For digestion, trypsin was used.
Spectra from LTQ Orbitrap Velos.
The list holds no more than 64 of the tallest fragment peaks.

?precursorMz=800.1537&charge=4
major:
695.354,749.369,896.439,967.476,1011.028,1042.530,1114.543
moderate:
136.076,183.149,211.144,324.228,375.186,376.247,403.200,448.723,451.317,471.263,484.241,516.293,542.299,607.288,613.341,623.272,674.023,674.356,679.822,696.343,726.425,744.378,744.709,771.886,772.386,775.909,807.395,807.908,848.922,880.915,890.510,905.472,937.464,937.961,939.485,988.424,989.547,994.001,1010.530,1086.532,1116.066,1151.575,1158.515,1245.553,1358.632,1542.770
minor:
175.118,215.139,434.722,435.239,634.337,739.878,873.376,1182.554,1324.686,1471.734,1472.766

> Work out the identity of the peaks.
y(1) +R (175.12) | y(3) +LM(+15.99) (435.24) | y(5) +GD (607.29) | y(7) +EH (873.38) | y(8) +D (988.42) | y(10) +AV (1158.52) | y(11) +S (1245.55) | y(11)(2+) (623.27) | y(12) +I (1358.63) | y(12)(2+) (679.82) | y(13) +I (1471.73) | y(14) +A (1542.77) | y(14)(2+) (771.89) | y(15)(2+) +A (807.40) | y(16)(2+) +M(+15.99) (880.92) | y(17)(2+) +I (937.46) | y(18)(2+) +I (994.00) | y(19)(2+) +P (1042.53) | y(19)(3+) (695.35) | y(20)(2+) +F (1116.07) | y(20)(3+) (744.38) | y(21)(2+) +A (1151.58) | b(1) +(+304.21)-A (376.25) | b(4) +SGN (634.34) | b(5) +D (749.37) | b(6) +F (896.44) | b(7) +A (967.48) | b(8) +F (1114.54) | b(10) +PI (1324.69) | y(14)-64(2+) (739.88) | y(16)-64(2+) (848.92) | y(19)-64(2+) (1010.53) | a(7) (939.49) | internal PI-28 (183.15) | internal PI (211.14) | internal PII (324.23) | internal IM(+15.99)AA (403.20) | internal PIIM(+15.99) (471.26) | internal PIIM(+15.99)A (542.30) | internal PIIM(+15.99)AA (613.34) | y(20)(3+) 13C (744.71) | y(14)(2+) 13C (772.39) | y(17)(2+) 13C (937.96) | y(19)-64(2+) 13C (1011.03)

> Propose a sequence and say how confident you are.
(+304.21)-ASGNDFAFPIIM(+15.99)AAIISAVDEHGDLM(+15.99)R
Conf.: 0.99

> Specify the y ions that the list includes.
y1, y3, y5, y7, y8, y10, y11, y12, y13, y14, y15, y16, y17, y18, y19, y20 and y21.

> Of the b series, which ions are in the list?
b1, b4, b5, b6, b7, b8 and b10.